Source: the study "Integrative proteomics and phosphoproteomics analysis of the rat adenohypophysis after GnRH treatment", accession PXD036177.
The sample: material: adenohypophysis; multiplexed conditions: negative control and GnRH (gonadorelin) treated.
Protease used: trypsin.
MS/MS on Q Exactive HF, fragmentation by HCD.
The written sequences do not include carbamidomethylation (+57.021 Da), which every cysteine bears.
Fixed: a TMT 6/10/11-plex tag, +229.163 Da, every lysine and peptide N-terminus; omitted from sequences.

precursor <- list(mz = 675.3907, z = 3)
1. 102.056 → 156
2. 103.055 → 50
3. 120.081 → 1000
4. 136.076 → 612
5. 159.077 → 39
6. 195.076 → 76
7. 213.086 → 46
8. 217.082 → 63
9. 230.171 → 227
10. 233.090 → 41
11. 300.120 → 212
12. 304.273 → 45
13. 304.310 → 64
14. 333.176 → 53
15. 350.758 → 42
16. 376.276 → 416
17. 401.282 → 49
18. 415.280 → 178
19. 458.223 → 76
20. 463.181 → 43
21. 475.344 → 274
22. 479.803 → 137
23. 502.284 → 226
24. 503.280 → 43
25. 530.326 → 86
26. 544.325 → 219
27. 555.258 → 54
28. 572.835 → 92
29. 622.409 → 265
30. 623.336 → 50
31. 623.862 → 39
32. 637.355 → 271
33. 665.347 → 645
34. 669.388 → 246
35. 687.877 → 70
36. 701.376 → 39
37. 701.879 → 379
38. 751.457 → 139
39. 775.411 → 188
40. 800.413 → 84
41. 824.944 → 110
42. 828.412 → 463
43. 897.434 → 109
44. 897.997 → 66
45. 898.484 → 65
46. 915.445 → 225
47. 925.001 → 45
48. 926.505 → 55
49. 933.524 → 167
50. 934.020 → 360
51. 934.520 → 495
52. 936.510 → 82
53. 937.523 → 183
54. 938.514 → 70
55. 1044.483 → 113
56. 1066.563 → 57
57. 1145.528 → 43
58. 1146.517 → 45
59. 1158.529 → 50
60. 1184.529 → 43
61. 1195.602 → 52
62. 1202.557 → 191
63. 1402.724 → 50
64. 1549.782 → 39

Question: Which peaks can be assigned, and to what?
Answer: 376.276 is y1; 475.344 is y2; 622.409 is y3; 751.457 is y4; 937.523 is y6; 1066.563 is y7; 1195.602 is y8; 350.758 is b2 2+; 415.280 is b3 2+; 479.803 is b4 2+; 544.325 is b5 2+; 572.835 is b6 2+; 637.355 is b7 2+; 701.879 is b8 2+; 775.411 is b9 2+; 824.944 is b10 2+; 669.388 is precursor-H2O 3+; 463.181 is int GEEF; 102.056 is Imm-E; 120.081 is Imm-F; 230.171 is tag ion

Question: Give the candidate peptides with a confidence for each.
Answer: KLEEEGEEFVK - 0.99

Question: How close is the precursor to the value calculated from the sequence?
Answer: Calc. m/z 675.3888, error +2.8 ppm.